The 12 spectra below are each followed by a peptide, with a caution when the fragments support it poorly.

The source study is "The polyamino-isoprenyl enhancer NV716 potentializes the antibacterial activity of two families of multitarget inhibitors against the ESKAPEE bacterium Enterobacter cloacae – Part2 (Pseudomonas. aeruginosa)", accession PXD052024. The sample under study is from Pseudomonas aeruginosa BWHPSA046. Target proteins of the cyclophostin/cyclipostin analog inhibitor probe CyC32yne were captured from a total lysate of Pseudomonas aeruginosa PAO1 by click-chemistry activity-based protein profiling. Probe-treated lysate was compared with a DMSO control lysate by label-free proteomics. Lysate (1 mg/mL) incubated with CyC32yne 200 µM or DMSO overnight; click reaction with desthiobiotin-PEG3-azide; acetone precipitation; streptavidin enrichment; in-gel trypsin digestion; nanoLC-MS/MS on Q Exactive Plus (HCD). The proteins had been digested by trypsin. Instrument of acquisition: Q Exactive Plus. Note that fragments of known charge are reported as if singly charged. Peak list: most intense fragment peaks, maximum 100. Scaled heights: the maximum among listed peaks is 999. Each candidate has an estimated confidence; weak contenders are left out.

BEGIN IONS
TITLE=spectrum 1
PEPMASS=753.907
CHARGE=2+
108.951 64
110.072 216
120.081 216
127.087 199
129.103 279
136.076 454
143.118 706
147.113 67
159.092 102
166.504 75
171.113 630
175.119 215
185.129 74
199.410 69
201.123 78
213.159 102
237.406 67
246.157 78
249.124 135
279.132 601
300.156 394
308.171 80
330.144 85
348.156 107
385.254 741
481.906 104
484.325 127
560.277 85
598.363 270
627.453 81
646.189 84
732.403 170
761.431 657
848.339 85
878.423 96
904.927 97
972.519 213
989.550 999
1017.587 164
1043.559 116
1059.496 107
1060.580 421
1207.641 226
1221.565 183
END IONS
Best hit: AVEFAGK(carb)YNVPLR (0.90)
Matched intensity: 65% | Precursor neutral mass: 1505.799 Da
Matched peaks:
| m/z | ion |
|---|---|
| 120.081 | immonium F |
| 136.076 | immonium Y |
| 143.118 | a2 |
| 171.113 | b2 |
| 175.119 | y1 |
| 300.156 | b3 |
| 330.144 | int EFA-H2O |
| 348.156 | int EFA |
| 385.254 | y3 |
| 484.325 | y4 |
| 598.363 | y5 |
| 761.431 | y6 |
| 972.519 | y8-NH3 |
| 989.550 | y8 |
| 1043.559 | y9-NH3 |
| 1060.580 | y9 |
| 1207.641 | y10 |

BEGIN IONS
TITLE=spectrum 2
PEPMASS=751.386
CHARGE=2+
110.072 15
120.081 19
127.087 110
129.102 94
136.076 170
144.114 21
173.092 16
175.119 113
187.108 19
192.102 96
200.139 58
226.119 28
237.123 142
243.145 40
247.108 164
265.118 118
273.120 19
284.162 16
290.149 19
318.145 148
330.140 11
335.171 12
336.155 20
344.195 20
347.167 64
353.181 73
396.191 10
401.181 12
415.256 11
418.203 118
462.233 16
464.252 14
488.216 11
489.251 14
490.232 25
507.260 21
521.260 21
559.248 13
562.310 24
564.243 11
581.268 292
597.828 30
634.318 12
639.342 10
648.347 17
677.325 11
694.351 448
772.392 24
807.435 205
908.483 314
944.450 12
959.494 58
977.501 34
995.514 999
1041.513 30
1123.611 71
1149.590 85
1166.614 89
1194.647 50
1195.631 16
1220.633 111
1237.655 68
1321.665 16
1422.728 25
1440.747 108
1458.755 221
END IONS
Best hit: YTAK(carb)STIIYAGDR (0.90)
Matched intensity: 74% | Precursor neutral mass: 1500.757 Da
Matched peaks:
| m/z | ion |
|---|---|
| 136.076 | immonium Y |
| 173.092 | int TA |
| 175.119 | y1 |
| 237.123 | a2 |
| 243.145 | int AK(carb) |
| 247.108 | b2-H2O |
| 265.118 | b2 |
| 273.120 | y2-NH3 |
| 290.149 | y2 |
| 318.145 | b3-H2O |
| 330.140 | y3-NH3 |
| 336.155 | b3 |
| 344.195 | int TAK(carb) |
| 347.167 | y3 |
| 401.181 | y4-NH3 |
| 415.256 | int STII |
| 418.203 | y4 |
| 490.232 | b4-NH3 |
| 507.260 | b4 |
| 564.243 | y5-NH3 |
| 581.268 | y5 |
| 677.325 | b6-H2O |
| 694.351 | y6 |
| 807.435 | y7 |
| 908.483 | y8 |
| 977.501 | y9-H2O |
| 995.514 | y9 |
| 1149.590 | y10-NH3 |
| 1166.614 | y10 |
| 1220.633 | y11-NH3 |
| 1237.655 | y11 |
| 1321.665 | y12-NH3 |

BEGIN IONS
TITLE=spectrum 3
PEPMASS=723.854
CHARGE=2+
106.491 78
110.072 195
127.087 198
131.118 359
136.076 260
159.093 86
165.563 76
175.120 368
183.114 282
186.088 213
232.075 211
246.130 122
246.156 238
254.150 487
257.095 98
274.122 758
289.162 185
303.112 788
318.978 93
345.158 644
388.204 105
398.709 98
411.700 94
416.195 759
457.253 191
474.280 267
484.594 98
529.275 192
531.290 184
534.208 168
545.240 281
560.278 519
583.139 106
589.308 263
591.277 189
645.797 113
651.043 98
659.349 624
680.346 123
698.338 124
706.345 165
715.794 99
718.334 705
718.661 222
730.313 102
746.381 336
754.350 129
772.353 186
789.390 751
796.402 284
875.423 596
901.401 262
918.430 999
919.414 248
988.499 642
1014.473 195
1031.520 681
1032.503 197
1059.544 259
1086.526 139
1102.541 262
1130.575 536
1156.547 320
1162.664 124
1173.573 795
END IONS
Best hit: IC(cam)AALEAEDGK(carb)AR (0.85)
Matched intensity: 51% | Precursor neutral mass: 1445.693 Da
Matched peaks:
| m/z | ion |
|---|---|
| 175.120 | y1 |
| 232.075 | int C(cam)A |
| 246.130 | a2 |
| 246.156 | y2 |
| 274.122 | b2 |
| 303.112 | int C(cam)AA |
| 345.158 | b3 |
| 388.204 | a4 |
| 416.195 | b4 |
| 457.253 | y4-NH3 |
| 474.280 | y4 |
| 529.275 | b5 |
| 589.308 | y5 |
| 718.334 | y6 |
| 772.353 | y7-NH3 |
| 789.390 | y7 |
| 901.401 | y8-NH3 |
| 918.430 | y8 |
| 1014.473 | y9-NH3 |
| 1031.520 | y9 |
| 1102.541 | y10 |
| 1156.547 | y11-NH3 |
| 1173.573 | y11 |

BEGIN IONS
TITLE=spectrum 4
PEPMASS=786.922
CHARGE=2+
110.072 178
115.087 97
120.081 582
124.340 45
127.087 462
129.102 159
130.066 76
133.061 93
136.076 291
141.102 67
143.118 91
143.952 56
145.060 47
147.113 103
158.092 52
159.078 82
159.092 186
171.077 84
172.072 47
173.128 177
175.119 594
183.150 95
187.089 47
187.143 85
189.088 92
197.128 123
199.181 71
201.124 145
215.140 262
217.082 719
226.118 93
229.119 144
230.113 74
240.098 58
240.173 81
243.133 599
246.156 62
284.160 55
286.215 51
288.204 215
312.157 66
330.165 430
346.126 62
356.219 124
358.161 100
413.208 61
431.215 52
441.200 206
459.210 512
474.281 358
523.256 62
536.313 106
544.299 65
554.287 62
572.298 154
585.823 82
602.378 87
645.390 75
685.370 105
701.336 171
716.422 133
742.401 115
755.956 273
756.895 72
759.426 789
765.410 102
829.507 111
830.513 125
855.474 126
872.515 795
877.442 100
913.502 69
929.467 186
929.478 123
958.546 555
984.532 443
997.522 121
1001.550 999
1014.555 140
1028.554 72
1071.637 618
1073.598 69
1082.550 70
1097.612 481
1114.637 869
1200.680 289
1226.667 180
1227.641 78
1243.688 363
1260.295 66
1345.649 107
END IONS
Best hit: TDLELELNK(carb)WIR (0.85)
Matched intensity: 58% | Precursor neutral mass: 1571.829 Da
Matched peaks:
| m/z | ion |
|---|---|
| 158.092 | y1-NH3 |
| 159.092 | immonium W |
| 175.119 | y1 |
| 189.088 | a2 |
| 201.124 | int DL-CO |
| 215.140 | int LE-CO |
| 217.082 | b2 |
| 229.119 | int DL |
| 243.133 | int LE |
| 288.204 | y2 |
| 312.157 | b3-H2O |
| 330.165 | b3 |
| 356.219 | int LEL |
| 358.161 | int DLE |
| 431.215 | a4 |
| 441.200 | b4-H2O |
| 459.210 | b4 |
| 474.281 | y3 |
| 544.299 | a5 |
| 554.287 | b5-H2O |
| 572.298 | b5 |
| 645.390 | y4 |
| 701.336 | b6 |
| 742.401 | y5-NH3 |
| 759.426 | y5 |
| 855.474 | y6-NH3 |
| 872.515 | y6 |
| 984.532 | y7-NH3 |
| 1001.550 | y7 |
| 1082.550 | b9-NH3 |
| 1097.612 | y8-NH3 |
| 1114.637 | y8 |
| 1226.667 | y9-NH3 |
| 1243.688 | y9 |

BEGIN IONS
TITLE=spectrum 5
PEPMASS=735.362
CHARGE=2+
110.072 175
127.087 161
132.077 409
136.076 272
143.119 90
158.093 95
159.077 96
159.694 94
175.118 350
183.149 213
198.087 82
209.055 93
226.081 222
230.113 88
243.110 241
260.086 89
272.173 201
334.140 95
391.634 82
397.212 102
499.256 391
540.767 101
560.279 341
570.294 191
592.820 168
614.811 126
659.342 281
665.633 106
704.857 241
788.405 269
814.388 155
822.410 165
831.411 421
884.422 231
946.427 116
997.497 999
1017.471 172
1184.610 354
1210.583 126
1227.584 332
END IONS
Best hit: NQPLADPDLC(cam)K(carb)R (0.40)
Precursor neutral mass: 1468.709 Da
Matched peaks:
| m/z | ion |
|---|---|
| 158.093 | y1-NH3 |
| 175.118 | y1 |
| 226.081 | b2-NH3 |
| 243.110 | b2 |
| 814.388 | y6-NH3 |
| 831.411 | y6 |
| 946.427 | y7 |
| 1017.471 | y8 |
| 1210.583 | y10-NH3 |

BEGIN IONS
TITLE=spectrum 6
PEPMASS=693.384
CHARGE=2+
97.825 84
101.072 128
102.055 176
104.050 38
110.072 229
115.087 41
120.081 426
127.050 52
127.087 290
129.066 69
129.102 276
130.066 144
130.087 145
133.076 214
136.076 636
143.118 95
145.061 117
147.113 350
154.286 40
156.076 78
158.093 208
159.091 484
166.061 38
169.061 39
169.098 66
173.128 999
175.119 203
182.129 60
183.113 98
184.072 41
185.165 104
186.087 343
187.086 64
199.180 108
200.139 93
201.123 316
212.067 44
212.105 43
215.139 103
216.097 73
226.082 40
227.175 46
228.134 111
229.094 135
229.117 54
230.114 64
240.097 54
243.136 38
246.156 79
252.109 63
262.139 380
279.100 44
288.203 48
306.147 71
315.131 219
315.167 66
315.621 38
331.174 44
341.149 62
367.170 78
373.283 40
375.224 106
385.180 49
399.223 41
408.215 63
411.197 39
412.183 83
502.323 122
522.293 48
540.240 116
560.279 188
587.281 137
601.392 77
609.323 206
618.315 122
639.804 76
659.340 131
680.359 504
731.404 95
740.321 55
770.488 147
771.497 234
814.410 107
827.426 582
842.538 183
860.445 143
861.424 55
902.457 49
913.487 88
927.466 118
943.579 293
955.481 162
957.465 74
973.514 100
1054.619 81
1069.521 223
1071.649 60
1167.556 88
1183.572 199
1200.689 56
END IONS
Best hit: NAEQTAGLVELLK (0.99)
Matched intensity: 21% | Precursor neutral mass: 1384.753 Da
Matched peaks:
| m/z | ion |
|---|---|
| 101.072 | immonium Q |
| 102.055 | immonium E |
| 129.102 | y1-H2O |
| 130.087 | y1-NH3 |
| 147.113 | y1 |
| 158.093 | a2 |
| 169.061 | b2-NH3 |
| 186.087 | b2 |
| 315.131 | b3 |
| 373.283 | y3 |
| 502.323 | y4 |
| 601.392 | y5 |
| 771.497 | y7 |
| 842.538 | y8 |
| 943.579 | y9 |
| 1054.619 | y10-NH3 |
| 1071.649 | y10 |
| 1200.689 | y11 |

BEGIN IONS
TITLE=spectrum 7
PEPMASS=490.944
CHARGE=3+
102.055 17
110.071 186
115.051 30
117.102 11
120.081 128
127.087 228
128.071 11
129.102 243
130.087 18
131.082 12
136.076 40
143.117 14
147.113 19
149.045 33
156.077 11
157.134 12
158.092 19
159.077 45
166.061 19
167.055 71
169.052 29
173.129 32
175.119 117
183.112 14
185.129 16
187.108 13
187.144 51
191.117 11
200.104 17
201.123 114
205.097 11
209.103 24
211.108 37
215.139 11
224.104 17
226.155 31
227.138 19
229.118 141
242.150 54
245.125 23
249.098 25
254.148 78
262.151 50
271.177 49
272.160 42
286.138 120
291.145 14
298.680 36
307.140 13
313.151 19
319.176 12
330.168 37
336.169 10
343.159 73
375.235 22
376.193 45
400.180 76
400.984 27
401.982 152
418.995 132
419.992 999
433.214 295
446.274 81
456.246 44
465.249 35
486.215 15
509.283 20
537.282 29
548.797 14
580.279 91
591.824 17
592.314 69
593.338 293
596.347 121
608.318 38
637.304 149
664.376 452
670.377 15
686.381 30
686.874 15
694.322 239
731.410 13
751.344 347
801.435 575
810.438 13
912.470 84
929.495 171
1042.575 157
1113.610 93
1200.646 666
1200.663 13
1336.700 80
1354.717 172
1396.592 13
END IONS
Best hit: VK(carb)SALQHAFALSR (0.90)
Matched intensity: 50% | Precursor neutral mass: 1469.810 Da
Matched peaks:
| m/z | ion |
|---|---|
| 110.071 | immonium H |
| 120.081 | immonium F |
| 127.087 | b2-H2O 2+ |
| 131.082 | int SA-CO |
| 157.134 | int AL-CO |
| 158.092 | y1-NH3 |
| 159.077 | int SA |
| 173.129 | int LS-CO |
| 175.119 | y1 |
| 183.112 | int LS-H2O |
| 185.129 | int AL |
| 201.123 | int LS |
| 209.103 | int HA |
| 242.150 | int LQ |
| 245.125 | y2-NH3 |
| 254.148 | b2-NH3 |
| 262.151 | y2 |
| 271.177 | b2 |
| 272.160 | int SAL |
| 375.235 | y3 |
| 446.274 | y4 |
| 456.246 | y8-H2O 2+ |
| 465.249 | y8 2+ |
| 548.797 | b10 2+ |
| 591.824 | y11-H2O 2+ |
| 592.314 | y11-NH3 2+ |
| 593.338 | y5 |
| 664.376 | y6 |
| 686.381 | y12 2+ |
| 801.435 | y7 |
| 912.470 | y8-NH3 |
| 929.495 | y8 |
| 1042.575 | y9 |
| 1113.610 | y10 |
| 1200.646 | y11 |
| 1354.717 | y12-NH3 |

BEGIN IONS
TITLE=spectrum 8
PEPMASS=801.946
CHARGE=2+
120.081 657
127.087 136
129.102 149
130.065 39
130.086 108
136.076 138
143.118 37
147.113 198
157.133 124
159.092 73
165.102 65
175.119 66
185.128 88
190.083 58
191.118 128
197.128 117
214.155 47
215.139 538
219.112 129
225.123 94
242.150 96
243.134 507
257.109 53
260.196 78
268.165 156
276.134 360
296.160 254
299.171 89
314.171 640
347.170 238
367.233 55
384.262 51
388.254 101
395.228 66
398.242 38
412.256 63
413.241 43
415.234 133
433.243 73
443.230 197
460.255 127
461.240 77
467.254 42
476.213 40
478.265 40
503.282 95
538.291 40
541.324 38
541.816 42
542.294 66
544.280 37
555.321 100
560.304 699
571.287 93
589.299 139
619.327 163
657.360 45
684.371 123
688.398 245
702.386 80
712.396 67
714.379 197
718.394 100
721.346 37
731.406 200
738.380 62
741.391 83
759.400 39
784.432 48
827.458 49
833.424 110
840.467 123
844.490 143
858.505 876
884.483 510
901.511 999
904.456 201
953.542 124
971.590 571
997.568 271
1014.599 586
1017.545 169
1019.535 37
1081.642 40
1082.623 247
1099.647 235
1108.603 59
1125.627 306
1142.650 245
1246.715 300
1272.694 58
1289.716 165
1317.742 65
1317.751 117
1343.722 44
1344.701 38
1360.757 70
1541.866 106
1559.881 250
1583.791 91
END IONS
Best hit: ELAFQLGLK(carb)GDQIK (0.90)
Matched intensity: 62% | Precursor neutral mass: 1601.877 Da
Matched peaks:
| m/z | ion |
|---|---|
| 120.081 | immonium F |
| 129.102 | y1-H2O |
| 130.086 | y1-NH3 |
| 147.113 | y1 |
| 157.133 | int LA-CO |
| 185.128 | int LA |
| 191.118 | int AF-CO |
| 214.155 | int QL-CO |
| 215.139 | a2 |
| 219.112 | int AF |
| 225.123 | b2-H2O |
| 242.150 | int QL |
| 243.134 | b2 |
| 260.196 | y2 |
| 276.134 | int FQ |
| 296.160 | b3-H2O |
| 299.171 | int QLG |
| 314.171 | b3 |
| 347.170 | int AFQ |
| 388.254 | y3 |
| 412.256 | int QLGL |
| 433.243 | a4 |
| 443.230 | b4-H2O |
| 460.255 | int LAFQ |
| 461.240 | b4 |
| 503.282 | y4 |
| 542.294 | y5-H2O |
| 560.304 | y5 |
| 571.287 | b5-H2O |
| 589.299 | b5 |
| 684.371 | b6-H2O |
| 702.386 | b6 |
| 714.379 | y6-NH3 |
| 731.406 | y6 |
| 741.391 | b7-H2O |
| 759.400 | b7 |
| 827.458 | y7-NH3 |
| 844.490 | y7 |
| 884.483 | y8-NH3 |
| 901.511 | y8 |
| 997.568 | y9-NH3 |
| 1014.599 | y9 |
| 1125.627 | y10-NH3 |
| 1142.650 | y10 |
| 1272.694 | y11-NH3 |
| 1289.716 | y11 |
| 1360.757 | y12 |

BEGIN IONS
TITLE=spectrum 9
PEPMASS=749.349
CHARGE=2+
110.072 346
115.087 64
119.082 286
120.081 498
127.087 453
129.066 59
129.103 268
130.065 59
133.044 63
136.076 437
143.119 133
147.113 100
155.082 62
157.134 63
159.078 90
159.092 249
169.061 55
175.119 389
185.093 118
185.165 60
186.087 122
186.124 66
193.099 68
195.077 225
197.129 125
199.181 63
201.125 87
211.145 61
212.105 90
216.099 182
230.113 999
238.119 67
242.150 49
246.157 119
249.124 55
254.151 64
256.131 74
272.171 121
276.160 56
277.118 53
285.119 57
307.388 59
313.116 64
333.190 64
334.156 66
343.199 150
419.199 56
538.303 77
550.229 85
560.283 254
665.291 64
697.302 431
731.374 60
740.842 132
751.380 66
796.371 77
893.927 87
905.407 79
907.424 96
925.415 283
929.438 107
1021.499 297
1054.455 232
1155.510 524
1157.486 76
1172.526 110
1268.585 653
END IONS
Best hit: TQLTEEVFD(cam)C(cam)AK (0.75)
Precursor neutral mass: 1496.683 Da
Matched peaks:
| m/z | ion |
|---|---|
| 120.081 | immonium F |
| 129.103 | y1-H2O |
| 133.044 | immonium C(cam) |
| 147.113 | y1 |
| 201.125 | y2-NH3 |
| 212.105 | b2-H2O |
| 230.113 | b2 |
| 343.199 | b3 |
| 550.229 | y4 |
| 697.302 | y5 |
| 740.842 | p-NH3 2+ |
| 796.371 | y6 |
| 925.415 | y7 |
| 1054.455 | y8 |
| 1155.510 | y9 |
| 1268.585 | y10 |

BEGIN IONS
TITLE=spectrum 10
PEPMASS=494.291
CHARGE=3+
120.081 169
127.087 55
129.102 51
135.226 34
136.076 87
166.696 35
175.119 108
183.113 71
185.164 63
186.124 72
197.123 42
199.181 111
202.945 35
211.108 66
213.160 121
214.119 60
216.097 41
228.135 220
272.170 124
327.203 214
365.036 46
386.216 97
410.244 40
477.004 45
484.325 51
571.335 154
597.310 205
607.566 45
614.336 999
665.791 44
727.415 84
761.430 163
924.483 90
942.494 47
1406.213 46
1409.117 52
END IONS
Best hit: LNVLVNTLGK(carb)NPR (0.90)
Matched intensity: 66% | Precursor neutral mass: 1479.851 Da
Matched peaks:
| m/z | ion |
|---|---|
| 175.119 | y1 |
| 185.164 | int VL-CO |
| 186.124 | int NV-CO |
| 211.108 | b2-NH3 |
| 213.160 | int VL |
| 214.119 | int NV |
| 216.097 | int NT |
| 228.135 | b2 |
| 272.170 | y2 |
| 327.203 | b3 |
| 386.216 | y3 |
| 597.310 | y5-NH3 |
| 614.336 | y5 |
| 727.415 | y6 |
| 924.483 | y8-H2O |
| 942.494 | y8 |

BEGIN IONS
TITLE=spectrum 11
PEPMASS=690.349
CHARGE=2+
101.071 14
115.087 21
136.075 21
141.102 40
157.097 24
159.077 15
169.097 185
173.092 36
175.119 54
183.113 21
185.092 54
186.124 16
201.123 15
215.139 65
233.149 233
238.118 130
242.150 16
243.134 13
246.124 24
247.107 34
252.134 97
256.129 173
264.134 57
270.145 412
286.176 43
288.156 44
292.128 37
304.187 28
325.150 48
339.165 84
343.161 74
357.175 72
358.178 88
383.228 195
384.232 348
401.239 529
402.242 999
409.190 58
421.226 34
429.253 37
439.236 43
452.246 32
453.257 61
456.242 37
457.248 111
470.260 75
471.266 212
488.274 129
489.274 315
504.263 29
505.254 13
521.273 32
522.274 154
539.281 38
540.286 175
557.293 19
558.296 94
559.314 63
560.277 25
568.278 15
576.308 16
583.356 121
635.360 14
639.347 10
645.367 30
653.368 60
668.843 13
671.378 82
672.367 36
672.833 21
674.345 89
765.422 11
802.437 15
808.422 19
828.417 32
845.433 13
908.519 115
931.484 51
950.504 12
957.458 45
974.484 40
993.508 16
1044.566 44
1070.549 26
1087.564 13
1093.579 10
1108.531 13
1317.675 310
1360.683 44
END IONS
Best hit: ASLDGQYGLEK(carb)R (0.40)
Precursor neutral mass: 1378.683 Da
Matched peaks:
| m/z | ion |
|---|---|
| 101.071 | immonium Q |
| 136.075 | immonium Y |
| 159.077 | b2 |
| 175.119 | y1 |
| 457.248 | y3-H2O |
| 645.367 | y5 |
| 808.422 | y6 |
| 993.508 | y8 |
| 1108.531 | y9 |

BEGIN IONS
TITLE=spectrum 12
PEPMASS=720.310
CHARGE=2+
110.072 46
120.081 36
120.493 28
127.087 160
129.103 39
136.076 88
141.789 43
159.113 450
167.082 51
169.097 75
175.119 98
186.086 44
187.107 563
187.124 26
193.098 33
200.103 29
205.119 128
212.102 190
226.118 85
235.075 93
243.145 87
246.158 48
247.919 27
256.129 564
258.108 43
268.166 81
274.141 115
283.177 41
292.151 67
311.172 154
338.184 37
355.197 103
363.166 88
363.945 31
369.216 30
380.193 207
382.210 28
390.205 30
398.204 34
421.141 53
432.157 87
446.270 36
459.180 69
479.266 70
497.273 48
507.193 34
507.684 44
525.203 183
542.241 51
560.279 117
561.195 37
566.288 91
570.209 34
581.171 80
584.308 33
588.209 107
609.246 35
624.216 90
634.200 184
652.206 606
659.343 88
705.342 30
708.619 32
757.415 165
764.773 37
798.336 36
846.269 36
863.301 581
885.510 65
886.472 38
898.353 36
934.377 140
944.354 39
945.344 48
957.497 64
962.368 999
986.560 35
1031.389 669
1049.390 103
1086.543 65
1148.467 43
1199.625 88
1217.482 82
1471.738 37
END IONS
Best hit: M(ox)SGEC(cam)APNVSVSVS (0.99)
Matched intensity: 54% | Precursor neutral mass: 1438.605 Da
Matched peaks:
| m/z | ion |
|---|---|
| 169.097 | int AP |
| 187.107 | y2-H2O |
| 205.119 | y2 |
| 212.102 | int PN |
| 235.075 | b2 |
| 274.141 | y3-H2O |
| 292.151 | y3 |
| 311.172 | int PNV |
| 382.210 | int APNV |
| 398.204 | int PNVS |
| 421.141 | b4 |
| 497.273 | int PNVSV |
| 581.171 | b5 |
| 584.308 | int PNVSVS |
| 588.209 | b6-CH4SO |
| 634.200 | b6-H2O |
| 652.206 | b6 |
| 846.269 | b8-NH3 |
| 863.301 | b8 |
| 934.377 | a9 |
| 944.354 | b9-H2O |
| 945.344 | b9-NH3 |
| 962.368 | b9 |
| 1031.389 | b10-H2O |
| 1049.390 | b10 |
| 1148.467 | b11 |
| 1217.482 | b12-H2O |